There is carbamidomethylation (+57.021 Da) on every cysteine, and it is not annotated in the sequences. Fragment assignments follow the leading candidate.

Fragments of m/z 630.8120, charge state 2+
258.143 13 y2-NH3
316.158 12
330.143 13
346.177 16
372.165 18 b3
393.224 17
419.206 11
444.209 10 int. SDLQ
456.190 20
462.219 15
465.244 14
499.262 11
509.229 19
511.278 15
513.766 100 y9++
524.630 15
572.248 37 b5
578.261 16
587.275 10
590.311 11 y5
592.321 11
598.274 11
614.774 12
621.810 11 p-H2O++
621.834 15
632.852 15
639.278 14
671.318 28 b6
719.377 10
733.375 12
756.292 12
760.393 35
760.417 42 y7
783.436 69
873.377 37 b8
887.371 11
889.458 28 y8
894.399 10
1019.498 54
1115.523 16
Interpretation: SFHEAVSDLQK
Certainty: 99%
Modified residues: none
Chemical formula: C55H85N15O19
Intensity explained: 39%
Bonds covered: 6 of 10
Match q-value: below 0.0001
Protein: Peptidase S45, penicillin amidase (Fjoh_0502, A5FMN7)
Position in protein: 653-663
Taxon: Flavobacterium johnsoniae
Measured neutral mass: 1259.609 Da

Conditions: Source organism: Flavobacterium johnsoniae. The enzyme used for digestion was trypsin. The instrument was timsTOF Pro.